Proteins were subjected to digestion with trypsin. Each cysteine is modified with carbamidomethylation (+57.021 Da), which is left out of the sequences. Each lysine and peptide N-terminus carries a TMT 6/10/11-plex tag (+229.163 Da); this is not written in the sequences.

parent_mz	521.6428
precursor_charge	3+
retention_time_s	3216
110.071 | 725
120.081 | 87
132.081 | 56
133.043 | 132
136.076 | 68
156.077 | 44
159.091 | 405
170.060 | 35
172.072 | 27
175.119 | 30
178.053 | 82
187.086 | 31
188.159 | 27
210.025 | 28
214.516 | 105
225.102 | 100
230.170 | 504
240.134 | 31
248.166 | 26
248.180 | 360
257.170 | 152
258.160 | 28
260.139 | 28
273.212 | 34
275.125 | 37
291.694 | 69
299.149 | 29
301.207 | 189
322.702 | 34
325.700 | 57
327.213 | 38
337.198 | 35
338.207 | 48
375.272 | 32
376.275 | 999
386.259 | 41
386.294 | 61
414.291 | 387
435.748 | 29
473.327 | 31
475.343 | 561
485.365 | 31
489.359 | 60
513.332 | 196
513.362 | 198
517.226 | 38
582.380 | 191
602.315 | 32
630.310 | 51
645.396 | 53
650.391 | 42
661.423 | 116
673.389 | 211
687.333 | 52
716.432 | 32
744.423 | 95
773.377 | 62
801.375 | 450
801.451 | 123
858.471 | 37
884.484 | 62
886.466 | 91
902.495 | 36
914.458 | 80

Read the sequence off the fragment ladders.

The precursor m/z of 521.6428 at charge 3+ translates to a neutral mass of 1561.907 Da.

From the C-terminus, the y series, with water plus one proton (19.018) as its origin:
y1 376.275: +357.257 = K(+229.16)
y2 475.343: +99.068 = V
y3 661.423: +186.080 = W
Beyond the last y ion, up to the whole peptide (MH+): 901.49 = a gap, not read here

Stepping through the b ions from the N-terminus, beginning from a proton (1.007):
b1 301.207: +300.200 = A with the terminal +229.16
b2 414.291: +113.084 = L/I
b3 513.362: +99.071 = V
b4 673.389: +160.027 = C(+57.02)
b5 744.423: +71.034 = A
b6 801.451: +57.028 = G
b7 902.495: +101.044 = T
Step from the final b ion to the whole peptide (MH+ - H2O): 642.41 = a gap, not read here

Matched to AIVCAGTWVK, 1561.906 Da calc. The masses do not tell L from I, so that choice is not read from the ladders.

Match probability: 0.99
Annotated peaks:
* 133.043 = immonium C(cam)
* 159.091 = immonium W
* 230.170 = cleaved tag
* 273.212 = a1
* 301.207 = b1
* 322.702 = y3-NH3²⁺
* 376.275 = y1
* 386.294 = a2
* 414.291 = b2
* 475.343 = y2
* 485.365 = a3
* 513.362 = b3
* 645.396 = a4
* 661.423 = y3
* 673.389 = b4
* 716.432 = a5
* 744.423 = b5
* 801.451 = b6
* 884.484 = b7-H2O
* 902.495 = b7